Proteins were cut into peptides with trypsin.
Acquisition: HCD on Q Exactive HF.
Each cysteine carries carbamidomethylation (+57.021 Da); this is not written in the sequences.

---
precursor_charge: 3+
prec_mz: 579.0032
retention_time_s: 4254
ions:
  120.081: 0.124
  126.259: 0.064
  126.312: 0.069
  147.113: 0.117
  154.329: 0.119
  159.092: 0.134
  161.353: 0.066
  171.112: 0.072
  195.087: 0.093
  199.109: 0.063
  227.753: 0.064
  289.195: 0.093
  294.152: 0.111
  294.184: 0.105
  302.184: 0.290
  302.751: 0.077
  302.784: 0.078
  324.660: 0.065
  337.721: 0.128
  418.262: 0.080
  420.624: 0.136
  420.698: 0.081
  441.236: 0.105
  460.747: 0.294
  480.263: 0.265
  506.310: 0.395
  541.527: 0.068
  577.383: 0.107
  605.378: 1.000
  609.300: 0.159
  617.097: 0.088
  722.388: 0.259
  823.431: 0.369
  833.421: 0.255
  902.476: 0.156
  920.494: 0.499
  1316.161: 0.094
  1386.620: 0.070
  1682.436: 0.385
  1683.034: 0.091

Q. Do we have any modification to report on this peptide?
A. No.

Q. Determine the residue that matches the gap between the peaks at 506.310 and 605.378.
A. The gap comes to 99.068. The residue that fits is valine (V), residue mass 99.068.

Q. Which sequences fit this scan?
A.
  VLVHGVPLPTIEWFK, secure

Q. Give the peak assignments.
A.
- Imm-F, 120.081
- y1, 147.113
- Imm-W, 159.092
- internal PT-CO, 171.112
- internal HG, 195.087
- internal PT, 199.109
- y2, 294.184
- internal PTIE, 441.236
- y7++, 460.747
- y3, 480.263
- b5, 506.310
- a6, 577.383
- b6, 605.378
- y4, 609.300
- y5, 722.388
- y6, 823.431
- y7-H2O, 902.476
- y7, 920.494

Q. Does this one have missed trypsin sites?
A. There are none.

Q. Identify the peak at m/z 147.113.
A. m/z 147.113 is assigned as y1, that is, the last residue (K), charge 1+.

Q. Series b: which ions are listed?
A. b5 and b6.

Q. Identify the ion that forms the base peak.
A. That peak, m/z 605.378, is b6: the first 6 residues (VLVHGV), charge 1+.